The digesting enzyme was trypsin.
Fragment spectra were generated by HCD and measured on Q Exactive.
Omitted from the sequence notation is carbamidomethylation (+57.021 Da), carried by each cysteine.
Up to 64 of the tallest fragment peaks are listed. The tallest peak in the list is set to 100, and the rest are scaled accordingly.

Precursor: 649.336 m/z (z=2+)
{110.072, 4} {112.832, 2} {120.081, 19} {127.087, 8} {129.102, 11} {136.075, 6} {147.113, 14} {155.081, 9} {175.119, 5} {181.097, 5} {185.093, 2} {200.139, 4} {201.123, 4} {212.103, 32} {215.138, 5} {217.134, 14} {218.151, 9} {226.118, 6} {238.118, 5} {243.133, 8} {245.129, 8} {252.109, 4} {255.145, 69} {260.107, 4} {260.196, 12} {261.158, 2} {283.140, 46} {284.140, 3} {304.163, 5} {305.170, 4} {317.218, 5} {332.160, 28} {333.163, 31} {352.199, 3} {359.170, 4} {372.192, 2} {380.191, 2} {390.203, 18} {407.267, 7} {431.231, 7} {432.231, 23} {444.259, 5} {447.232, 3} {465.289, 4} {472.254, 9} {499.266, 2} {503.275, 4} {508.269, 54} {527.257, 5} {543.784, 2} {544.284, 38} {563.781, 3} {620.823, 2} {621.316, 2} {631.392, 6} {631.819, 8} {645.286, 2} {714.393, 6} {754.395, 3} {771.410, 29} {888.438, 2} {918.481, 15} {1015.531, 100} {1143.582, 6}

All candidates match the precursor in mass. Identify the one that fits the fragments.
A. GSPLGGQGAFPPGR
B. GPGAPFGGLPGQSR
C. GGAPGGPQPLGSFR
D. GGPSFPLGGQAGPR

(B)
b and y ions matched in the spectrum: 2 for A, 18 for B, 5 for C and 4 for D.

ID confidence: 0.99
Identified fragments: y1 175.119; y3 390.203; y4 447.232; y5 544.284; y7 714.393; y8 771.410; y9 918.481; y10 1015.531; y10^2 508.269; y11^2 543.784; y12 1143.582; y13^2 620.823; b2 155.081; b3 212.103; b4 283.140; b5 380.191; b6 527.257; b9 754.395; y2-NH3 245.129; y3-H2O 372.192; y10-H2O^2 499.266; y12-NH3^2 563.781; a2 127.087; a4 255.145; a5 352.199; int PGA 226.118; int PFGG 359.170; int PFGGL 472.254; immonium F 120.081